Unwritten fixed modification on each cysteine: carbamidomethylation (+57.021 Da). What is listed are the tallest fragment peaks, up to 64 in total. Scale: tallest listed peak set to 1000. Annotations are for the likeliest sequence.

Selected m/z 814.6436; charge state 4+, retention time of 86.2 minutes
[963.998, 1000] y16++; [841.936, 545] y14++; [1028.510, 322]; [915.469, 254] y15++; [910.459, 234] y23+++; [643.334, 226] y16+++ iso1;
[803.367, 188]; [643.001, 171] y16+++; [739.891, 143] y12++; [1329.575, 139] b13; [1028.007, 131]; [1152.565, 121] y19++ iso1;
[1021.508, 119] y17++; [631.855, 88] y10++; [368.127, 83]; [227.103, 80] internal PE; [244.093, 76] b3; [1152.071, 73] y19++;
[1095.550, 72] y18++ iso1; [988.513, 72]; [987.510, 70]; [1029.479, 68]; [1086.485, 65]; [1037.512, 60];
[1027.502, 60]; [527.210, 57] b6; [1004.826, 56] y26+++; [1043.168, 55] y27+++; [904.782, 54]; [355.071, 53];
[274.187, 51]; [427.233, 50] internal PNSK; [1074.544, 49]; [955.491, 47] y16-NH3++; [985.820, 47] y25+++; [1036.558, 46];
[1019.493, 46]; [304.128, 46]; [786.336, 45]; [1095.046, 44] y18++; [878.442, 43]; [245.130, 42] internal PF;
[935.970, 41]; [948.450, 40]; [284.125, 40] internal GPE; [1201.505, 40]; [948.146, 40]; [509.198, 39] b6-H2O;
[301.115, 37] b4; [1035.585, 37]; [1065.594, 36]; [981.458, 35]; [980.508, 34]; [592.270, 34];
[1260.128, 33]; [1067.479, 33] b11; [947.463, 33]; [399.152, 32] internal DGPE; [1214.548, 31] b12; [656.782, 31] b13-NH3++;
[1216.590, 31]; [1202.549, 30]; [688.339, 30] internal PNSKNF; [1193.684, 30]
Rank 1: GADGPEPNSKNFDPFGFSEARPENLLFFR (very likely)
Mods: none
Elemental formula: C148H211N39O45
Monoisotopic mass: 3254.5421 Da
Mass error: +1.0 ppm
Backbone bonds with an ion: 12 of 28
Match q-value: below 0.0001
Protein: Light harvesting complex protein (LHCP30, D7FQJ9)
Location: 46-74
Order not fixed by the main ion series: G1-A2, P5-E6, P7-K10, G16-F17, S18-E19, A20-R29

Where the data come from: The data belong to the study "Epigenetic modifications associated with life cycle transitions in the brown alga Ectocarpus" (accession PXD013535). The sample material stems from Ectocarpus siliculosus. Recorded for this sample: strain: Ec32; material: histones from isolated nuclei; extract: acid-extracted histones, SDS-PAGE gel band, protease digest. The enzyme used for digestion was trypsin. Spectra were acquired by HCD fragmentation; the instrument was Q Exactive HF-X.